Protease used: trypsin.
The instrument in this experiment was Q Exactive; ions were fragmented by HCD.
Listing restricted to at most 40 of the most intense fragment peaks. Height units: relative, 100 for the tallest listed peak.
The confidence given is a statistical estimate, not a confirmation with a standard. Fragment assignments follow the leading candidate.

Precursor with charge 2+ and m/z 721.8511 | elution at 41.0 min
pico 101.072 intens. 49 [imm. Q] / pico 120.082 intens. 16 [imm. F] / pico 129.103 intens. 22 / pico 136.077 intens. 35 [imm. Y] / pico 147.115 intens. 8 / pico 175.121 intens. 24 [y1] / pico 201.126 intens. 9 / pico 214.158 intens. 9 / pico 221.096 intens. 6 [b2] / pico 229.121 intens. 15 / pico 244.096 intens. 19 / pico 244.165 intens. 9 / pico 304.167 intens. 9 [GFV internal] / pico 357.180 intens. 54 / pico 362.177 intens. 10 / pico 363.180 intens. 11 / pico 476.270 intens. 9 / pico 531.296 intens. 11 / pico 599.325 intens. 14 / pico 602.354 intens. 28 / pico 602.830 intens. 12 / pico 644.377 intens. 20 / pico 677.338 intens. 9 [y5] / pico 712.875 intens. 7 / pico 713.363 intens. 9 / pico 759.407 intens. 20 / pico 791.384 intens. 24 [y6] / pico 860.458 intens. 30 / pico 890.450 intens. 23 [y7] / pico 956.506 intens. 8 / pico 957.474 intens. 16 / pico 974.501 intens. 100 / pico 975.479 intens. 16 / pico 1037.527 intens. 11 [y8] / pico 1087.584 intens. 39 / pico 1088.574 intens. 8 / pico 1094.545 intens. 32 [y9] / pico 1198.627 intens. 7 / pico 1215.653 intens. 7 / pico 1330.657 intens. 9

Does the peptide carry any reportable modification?
None to report.

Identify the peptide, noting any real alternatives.
YGQGFVNEEMIR, 0.99

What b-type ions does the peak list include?
b2.

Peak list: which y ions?
y1, y5, y6, y7, y8 and y9.

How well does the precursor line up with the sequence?
Theory gives m/z 721.8403; the error is then +15.0 ppm.

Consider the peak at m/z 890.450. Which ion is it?
m/z 890.450: y7, the last 7 residues (VNEEMIR), charge 1+.